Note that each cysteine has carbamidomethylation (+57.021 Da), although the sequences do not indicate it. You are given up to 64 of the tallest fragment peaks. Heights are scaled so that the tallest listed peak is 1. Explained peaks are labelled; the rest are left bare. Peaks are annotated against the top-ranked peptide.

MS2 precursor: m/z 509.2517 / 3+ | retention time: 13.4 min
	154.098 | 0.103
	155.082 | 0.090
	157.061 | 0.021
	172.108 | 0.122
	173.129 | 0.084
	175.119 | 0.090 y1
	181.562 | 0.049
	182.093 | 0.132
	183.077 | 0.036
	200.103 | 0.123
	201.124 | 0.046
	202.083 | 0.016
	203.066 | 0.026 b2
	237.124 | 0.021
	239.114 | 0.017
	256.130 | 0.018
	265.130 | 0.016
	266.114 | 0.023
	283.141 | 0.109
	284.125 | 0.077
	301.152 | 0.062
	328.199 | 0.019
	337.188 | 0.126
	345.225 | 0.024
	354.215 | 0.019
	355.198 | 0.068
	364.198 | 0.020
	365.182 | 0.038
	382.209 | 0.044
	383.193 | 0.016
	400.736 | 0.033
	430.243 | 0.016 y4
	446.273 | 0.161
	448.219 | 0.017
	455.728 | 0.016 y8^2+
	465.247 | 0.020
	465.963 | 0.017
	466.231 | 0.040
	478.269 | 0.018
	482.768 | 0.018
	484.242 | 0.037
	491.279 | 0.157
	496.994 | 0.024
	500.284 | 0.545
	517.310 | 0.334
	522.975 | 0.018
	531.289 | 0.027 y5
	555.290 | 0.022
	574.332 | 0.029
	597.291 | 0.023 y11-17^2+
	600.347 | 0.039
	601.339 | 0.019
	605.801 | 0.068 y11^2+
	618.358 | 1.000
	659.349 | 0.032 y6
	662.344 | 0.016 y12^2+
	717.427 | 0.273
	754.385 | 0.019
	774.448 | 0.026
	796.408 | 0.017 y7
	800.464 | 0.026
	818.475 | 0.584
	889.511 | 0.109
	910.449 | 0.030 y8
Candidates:
1. SDISNVNHQTGTPR	probable
Modifications: none
Error: +3.4 ppm
Explained intensity: 7%
Backbone bonds with an ion: 8 of 13
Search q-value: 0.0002
Protein: Halotolerance protein 9 (HAL9, Q12180)
Location: 32-45
Taxon: Saccharomyces cerevisiae
Order taken from the database: S1-D2, S4-V6, G11-P13

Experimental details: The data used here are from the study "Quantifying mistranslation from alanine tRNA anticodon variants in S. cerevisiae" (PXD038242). Source species: Saccharomyces cerevisiae. Sample details: material: cells; medium: medium lacking leucine and uracil. The peptides come from proteins digested with trypsin. The peptide ions were fragmented by HCD; the mass spectrometer was Orbitrap Eclipse.